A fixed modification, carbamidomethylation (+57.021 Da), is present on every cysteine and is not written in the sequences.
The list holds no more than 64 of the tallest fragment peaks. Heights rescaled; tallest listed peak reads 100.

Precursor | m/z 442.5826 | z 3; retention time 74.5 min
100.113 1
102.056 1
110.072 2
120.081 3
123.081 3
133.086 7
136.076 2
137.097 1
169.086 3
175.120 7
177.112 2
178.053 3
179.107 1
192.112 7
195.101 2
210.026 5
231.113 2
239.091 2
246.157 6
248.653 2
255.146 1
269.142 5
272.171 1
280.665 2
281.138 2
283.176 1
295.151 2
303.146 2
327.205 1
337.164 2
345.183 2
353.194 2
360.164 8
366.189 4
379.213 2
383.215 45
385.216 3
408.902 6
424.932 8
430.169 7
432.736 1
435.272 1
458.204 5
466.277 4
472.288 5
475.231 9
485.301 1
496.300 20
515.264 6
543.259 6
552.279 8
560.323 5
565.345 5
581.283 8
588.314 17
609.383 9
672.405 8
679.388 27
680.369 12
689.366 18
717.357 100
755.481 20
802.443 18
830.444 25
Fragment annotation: y1 +R at 175.120, y2 +A at 246.157, y3 +H at 383.215, y3++ at 192.112, y4 +I at 496.300, y4++ at 248.653, y5 +L at 609.383, b3 +[Delta:H(2)C(2)]-YRE at 475.231, b4 +L at 588.314, b5 +E at 717.357, b6 +L at 830.444, y3-NH3 at 366.189, y9-NH3++ at 560.323, b3-NH3 at 458.204, a5 at 689.366, a6 at 802.443, LIHA internal at 435.272, imm(E) at 102.056, imm(H) at 110.072, imm(Y) at 136.076
Sequence: [Delta:H(2)C(2)]-YRELELIHAR
Match probability: 0.80
Alternatives: something else - 0.20
Neutral mass: 1324.726 Da

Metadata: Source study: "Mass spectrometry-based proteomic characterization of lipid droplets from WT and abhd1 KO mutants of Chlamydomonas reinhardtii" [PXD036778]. In terms of species, the sample is from Chlamydomonas reinhardtii. Lipid droplets isolated by sucrose gradient flotation from French-press lysed N-starved cells, detergent and salt washed, trypsin digested, nanoLC-MS/MS on Q Exactive HF, label-free. The proteins underwent trypsin digestion. Which instrument? Q Exactive HF.